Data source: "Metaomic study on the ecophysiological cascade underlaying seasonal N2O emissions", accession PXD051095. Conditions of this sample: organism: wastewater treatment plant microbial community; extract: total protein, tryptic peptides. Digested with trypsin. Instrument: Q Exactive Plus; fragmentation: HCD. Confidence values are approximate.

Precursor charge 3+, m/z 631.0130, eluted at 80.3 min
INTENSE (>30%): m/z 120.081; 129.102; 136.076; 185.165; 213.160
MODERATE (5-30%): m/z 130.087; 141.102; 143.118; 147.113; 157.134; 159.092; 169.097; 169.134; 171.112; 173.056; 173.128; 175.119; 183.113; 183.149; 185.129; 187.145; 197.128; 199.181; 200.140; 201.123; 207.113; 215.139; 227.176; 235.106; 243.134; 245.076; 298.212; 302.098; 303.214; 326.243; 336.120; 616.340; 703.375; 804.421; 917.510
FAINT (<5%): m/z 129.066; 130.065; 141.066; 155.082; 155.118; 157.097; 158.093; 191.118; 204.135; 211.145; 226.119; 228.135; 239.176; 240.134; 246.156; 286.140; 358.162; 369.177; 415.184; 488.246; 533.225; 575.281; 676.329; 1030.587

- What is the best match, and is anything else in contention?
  {"VLLAYGDELLTSPTDRK": "almost certain"}

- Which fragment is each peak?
  y1-H2O 129.102; y1-NH3 130.087; Y immonium 136.076; y1 147.113; internal LA-CO 157.134; internal GD 173.056; internal LA 185.129; a2 185.165; internal LT-CO 187.145; internal LT-H2O 197.128; internal LL-CO 199.181; internal AY-CO 207.113; b2 213.160; internal LT 215.139; internal LL 227.176; internal AY 235.106; internal EL 243.134; internal DE 245.076; internal TSP 286.140; internal LLA 298.212; internal GDE 302.098; y2 303.214; b3 326.243; internal YGD 336.120; internal DEL 358.162; internal GDEL 415.184; y5 616.340; y6 703.375; y7 804.421; y8 917.510; y9 1030.587

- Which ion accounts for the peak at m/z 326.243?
  m/z 326.243 is b3: the first 3 residues (VLL), charge 1+.